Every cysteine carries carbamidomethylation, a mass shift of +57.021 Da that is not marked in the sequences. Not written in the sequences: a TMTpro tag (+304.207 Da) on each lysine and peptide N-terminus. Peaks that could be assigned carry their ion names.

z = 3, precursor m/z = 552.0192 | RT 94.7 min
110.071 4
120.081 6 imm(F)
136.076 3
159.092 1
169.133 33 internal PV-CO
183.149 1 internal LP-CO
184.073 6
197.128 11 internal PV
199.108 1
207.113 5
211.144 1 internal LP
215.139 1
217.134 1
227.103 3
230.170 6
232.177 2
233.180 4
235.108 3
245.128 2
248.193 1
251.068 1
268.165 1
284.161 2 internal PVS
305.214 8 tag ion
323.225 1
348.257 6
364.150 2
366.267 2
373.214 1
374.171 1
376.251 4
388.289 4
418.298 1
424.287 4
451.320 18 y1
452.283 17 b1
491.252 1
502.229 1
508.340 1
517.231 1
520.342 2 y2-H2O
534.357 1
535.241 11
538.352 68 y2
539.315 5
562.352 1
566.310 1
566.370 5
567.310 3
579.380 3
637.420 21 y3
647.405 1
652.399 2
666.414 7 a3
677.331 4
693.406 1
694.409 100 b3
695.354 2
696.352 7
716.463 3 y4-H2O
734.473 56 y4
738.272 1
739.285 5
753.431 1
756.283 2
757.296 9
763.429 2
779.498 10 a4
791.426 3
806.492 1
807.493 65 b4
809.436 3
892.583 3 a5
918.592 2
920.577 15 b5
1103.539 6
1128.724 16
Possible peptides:
1. FLELLPVSK (confidence 99%)
Mods: only the fixed ones
Formula: C67[13C]14H134N12[15N]4O19
Monoisotopic mass: 1653.0362 Da
Error: -0.3 ppm
Share of listed intensity explained: 72%
Precursor neutral mass: 1653.036 Da
Residues whose order the peaks leave open: L2-E3

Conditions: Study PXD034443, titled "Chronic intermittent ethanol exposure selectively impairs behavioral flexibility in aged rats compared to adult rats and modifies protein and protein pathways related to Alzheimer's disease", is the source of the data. The sample material stems from Rattus norvegicus. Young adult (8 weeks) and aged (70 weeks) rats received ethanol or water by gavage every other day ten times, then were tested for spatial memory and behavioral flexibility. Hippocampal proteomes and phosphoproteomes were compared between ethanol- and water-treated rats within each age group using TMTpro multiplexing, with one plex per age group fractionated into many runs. Experimental condition: material: hippocampus; time: aged (70 weeks old at start); tmt mix: ethanol gavage and water gavage rats; fraction: 22. Peptides were generated by digestion with trypsin. The instrument was Q Exactive HF.